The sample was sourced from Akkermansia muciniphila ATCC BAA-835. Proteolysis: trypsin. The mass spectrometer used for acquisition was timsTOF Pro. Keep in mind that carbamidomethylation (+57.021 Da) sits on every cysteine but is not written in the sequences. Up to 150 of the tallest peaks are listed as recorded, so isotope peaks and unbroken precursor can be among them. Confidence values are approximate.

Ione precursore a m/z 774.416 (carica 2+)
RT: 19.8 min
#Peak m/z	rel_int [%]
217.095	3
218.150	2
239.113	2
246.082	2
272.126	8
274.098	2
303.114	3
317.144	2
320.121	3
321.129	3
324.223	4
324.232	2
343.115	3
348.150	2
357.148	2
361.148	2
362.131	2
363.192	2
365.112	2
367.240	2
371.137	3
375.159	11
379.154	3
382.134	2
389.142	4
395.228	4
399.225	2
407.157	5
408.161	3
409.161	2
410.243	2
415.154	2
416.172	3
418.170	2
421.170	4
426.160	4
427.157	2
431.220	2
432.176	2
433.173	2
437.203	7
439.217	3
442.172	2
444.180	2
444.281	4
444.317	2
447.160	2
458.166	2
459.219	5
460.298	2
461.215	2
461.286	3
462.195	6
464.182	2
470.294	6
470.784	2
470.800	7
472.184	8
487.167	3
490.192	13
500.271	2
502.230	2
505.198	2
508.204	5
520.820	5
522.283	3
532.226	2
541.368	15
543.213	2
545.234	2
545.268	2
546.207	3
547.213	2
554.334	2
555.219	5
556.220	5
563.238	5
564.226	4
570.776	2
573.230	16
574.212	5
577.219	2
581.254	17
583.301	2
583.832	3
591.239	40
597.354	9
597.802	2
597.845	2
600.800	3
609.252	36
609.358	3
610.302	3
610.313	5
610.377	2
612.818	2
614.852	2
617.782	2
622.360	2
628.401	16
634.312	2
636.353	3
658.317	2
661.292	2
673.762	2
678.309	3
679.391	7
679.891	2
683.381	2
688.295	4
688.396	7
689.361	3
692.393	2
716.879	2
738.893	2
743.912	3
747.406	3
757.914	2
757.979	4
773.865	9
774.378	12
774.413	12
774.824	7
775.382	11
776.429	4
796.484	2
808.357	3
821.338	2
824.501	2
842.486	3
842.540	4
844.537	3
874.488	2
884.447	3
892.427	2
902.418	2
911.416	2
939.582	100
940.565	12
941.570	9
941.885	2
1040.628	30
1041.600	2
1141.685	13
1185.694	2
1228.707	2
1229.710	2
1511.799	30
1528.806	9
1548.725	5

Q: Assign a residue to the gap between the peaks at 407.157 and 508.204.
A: Observed 101.047, residue mass 101.048, matched to threonine (T).

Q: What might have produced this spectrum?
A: GDFSTTPTLSPILAK
Match probability: 0.99
Alternatives: n/a

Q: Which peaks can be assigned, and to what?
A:
218.150 → y2 +AK
444.317 → y4 +IL
541.368 → y5 +P
628.401 → y6 +S
842.540 → y8 +TL
939.582 → y9 +P
470.294 → y9^2
1040.628 → y10 +T
520.820 → y10^2
1141.685 → y11 +T
1228.707 → y12 +S
614.852 → y12^2
688.396 → y13^2 +F
320.121 → b3 +GDF
407.157 → b4 +S
508.204 → b5 +T
609.252 → b6 +T
461.286 → y9-18^2
679.391 → y13-18^2
389.142 → b4-18
490.192 → b5-18
591.239 → b6-18
688.295 → b7-18
902.418 → b9-18
581.254 → a6
774.413 → precursor^2
399.225 → int. PTLS
437.203 → int. FSTT
609.358 → int. PTLSPI
408.161 → b4 iso1
470.800 → y9^2 iso1
679.891 → y13-18^2 iso1
1229.710 → y12 iso1

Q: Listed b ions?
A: b3, b4, b5 and b6.

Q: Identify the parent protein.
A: SAM-dependent methyltransferase (Amuc_2151, B2UPT1), residues 44 to 58.

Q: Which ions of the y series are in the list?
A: y2, y4, y5, y6, y8, y9, y10, y11, y12 and y13.